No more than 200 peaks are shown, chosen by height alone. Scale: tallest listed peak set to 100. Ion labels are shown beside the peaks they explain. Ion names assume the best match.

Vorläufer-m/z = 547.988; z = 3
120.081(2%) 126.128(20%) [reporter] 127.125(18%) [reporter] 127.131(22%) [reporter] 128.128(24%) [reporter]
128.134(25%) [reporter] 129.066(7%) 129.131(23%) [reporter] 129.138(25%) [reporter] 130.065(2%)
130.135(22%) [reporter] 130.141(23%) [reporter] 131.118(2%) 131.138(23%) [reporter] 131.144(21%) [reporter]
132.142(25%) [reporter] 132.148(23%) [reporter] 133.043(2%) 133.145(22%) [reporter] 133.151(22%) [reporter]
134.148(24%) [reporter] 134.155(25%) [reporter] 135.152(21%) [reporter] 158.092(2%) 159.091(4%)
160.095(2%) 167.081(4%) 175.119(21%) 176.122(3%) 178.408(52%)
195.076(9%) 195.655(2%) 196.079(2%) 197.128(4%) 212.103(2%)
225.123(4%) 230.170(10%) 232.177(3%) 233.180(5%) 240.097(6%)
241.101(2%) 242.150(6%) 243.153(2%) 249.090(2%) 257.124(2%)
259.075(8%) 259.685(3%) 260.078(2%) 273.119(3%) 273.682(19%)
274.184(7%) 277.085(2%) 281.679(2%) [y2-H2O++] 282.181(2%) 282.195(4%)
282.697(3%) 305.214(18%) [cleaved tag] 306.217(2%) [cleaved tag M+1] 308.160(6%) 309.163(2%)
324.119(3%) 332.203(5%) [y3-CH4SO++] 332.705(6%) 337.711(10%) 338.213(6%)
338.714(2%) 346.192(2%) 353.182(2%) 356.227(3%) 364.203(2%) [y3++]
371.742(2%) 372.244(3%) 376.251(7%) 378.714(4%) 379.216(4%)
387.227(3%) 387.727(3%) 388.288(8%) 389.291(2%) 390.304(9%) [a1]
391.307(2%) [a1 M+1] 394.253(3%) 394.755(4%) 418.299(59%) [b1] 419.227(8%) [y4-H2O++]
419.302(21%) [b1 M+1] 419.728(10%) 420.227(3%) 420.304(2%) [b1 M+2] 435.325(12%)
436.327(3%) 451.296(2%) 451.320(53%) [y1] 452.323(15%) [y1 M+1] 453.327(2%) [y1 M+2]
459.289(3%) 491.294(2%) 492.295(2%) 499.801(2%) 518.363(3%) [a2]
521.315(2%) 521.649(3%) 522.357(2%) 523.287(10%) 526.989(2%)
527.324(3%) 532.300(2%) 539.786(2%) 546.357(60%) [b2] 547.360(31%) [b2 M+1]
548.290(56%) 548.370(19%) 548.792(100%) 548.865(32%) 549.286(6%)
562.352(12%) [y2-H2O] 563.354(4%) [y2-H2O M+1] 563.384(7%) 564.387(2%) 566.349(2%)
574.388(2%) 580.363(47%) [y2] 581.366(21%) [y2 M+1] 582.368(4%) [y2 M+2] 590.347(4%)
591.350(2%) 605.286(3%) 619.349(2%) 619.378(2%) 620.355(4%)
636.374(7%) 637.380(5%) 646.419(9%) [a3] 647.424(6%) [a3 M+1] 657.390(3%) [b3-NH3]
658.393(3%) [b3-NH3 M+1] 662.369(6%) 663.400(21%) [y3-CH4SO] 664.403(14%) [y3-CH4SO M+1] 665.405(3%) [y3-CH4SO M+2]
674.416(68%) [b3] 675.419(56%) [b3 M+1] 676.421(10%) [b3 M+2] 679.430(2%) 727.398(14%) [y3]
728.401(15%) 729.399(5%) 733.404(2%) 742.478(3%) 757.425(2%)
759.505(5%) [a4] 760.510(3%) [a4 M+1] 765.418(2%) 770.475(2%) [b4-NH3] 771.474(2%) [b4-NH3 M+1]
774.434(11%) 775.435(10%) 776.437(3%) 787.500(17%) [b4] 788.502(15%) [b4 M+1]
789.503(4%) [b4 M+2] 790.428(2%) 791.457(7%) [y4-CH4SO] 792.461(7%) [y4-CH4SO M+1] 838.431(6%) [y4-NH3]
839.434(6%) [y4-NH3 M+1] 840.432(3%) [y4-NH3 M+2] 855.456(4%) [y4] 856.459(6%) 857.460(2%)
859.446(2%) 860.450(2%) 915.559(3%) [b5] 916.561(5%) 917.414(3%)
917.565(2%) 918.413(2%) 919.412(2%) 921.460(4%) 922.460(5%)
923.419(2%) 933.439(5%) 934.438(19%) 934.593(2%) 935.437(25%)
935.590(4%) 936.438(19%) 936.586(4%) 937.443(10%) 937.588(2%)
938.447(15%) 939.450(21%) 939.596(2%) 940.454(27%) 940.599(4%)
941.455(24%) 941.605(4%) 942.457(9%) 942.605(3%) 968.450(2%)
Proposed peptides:
1) (+304.21)-LQQLQM(+15.99)EK(+304.21), probability 99%
Mods: a TMTpro tag on the N-terminus, oxidation on M6 and a TMTpro tag on K8 | Explained intensity: 54% | Bonds covered: 7 of 7 | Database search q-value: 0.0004 | Observed mass: 1640.942 Da

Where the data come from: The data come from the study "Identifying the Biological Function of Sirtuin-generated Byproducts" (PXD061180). Taxon: Homo sapiens. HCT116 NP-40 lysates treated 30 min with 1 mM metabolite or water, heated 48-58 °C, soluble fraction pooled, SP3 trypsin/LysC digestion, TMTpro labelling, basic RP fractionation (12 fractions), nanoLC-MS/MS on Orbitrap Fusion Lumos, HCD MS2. Sample conditions: strain: HCT116; material: cell lysate; extract: soluble fraction after 48-58 °C heat gradient; multiplexed treatments: water control, O-acetyl-ADP-ribose, ADP-ribose, nicotinamide, NAD, AMP (1 mM each). Proteins were proteolysed with trypsin. Fragmentation: HCD; instrument: Orbitrap Fusion Lumos.